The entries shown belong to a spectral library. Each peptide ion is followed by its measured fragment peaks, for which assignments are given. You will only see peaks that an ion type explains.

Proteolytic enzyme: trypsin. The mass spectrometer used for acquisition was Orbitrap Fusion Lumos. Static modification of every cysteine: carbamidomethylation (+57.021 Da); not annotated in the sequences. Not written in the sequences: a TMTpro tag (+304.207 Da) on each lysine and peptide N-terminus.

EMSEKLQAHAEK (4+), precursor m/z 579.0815
305.214/28 [whole tag]
394.734/6 [y(4)^2]
451.319/100 [y(1)]
562.350/27 [y(2)-H2O]
607.339/21 [b(5)^2]
651.402/15 [y(3)]
663.881/11 [b(6)^2]
727.914/13 [b(7)^2]
763.430/12 [b(8)^2]
788.460/16 [y(4)]
Match confidence: high

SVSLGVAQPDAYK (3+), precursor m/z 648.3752
185.092/4 [internal PD-CO]
200.103/5 [internal AQ]
213.087/11 [internal PD]
284.124/11 [internal PDA]
305.214/4 [whole tag]
392.246/6 [b(1)]
449.254/10 [y(5)^2]
451.320/42 [y(1)]
463.317/2 [a(2)]
473.305/3 [b(2)-H2O]
491.315/10 [b(2)]
504.277/6 [y(6)-H2O^2]
560.336/9 [b(3)-H2O]
578.347/22 [b(3)]
614.383/26 [y(2)]
663.438/3 [a(4)]
673.420/4 [b(4)-H2O]
685.420/26 [y(3)]
691.431/14 [b(4)]
730.443/3 [b(5)-H2O]
748.452/100 [b(5)]
800.447/16 [y(4)]
819.527/5 [a(6)]
847.520/26 [b(6)]
879.489/2 [y(5)-H2O]
897.499/47 [y(5)]
918.557/20 [b(7)]
1008.529/4 [y(6)-NH3]
1018.620/2 [a(8)]
1046.617/8 [b(8)]
Match confidence: high